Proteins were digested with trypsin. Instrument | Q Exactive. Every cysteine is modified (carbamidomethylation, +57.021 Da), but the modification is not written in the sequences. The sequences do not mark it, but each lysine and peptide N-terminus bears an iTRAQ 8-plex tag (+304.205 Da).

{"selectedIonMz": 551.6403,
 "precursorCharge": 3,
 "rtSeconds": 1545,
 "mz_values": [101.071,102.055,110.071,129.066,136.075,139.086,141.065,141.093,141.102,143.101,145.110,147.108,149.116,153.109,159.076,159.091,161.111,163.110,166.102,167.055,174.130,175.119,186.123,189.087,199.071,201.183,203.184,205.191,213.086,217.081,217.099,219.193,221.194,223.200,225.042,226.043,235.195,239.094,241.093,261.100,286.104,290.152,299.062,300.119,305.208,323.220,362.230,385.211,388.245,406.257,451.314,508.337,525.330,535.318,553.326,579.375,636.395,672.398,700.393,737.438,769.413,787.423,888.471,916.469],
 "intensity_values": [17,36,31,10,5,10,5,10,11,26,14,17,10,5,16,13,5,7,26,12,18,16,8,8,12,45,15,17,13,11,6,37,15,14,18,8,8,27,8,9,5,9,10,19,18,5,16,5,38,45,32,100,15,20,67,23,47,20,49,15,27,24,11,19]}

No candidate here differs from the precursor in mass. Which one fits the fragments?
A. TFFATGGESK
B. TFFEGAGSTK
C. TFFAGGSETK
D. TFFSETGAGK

The answer is TFFSETGAGK, option D.

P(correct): 0.99
Fragment assignments: 451.314 [y1], 508.337 [y2], 579.375 [y3], 636.395 [y4], 737.438 [y5], 406.257 [b1], 553.326 [b2], 700.393 [b3], 787.423 [b4], 916.469 [b5], 535.318 [b2-H2O], 769.413 [b4-H2O], 525.330 [a2], 672.398 [a3], 888.471 [a5], 101.071 [int(GA-CO)], 129.066 [int(GA)], 141.065 [int(TG-H2O)], 159.076 [int(TG)], 189.087 [int(SE-CO)], 199.071 [int(SE-H2O)], 217.081 [int(SE)], 102.055 [immonium E], 305.208 [whole tag]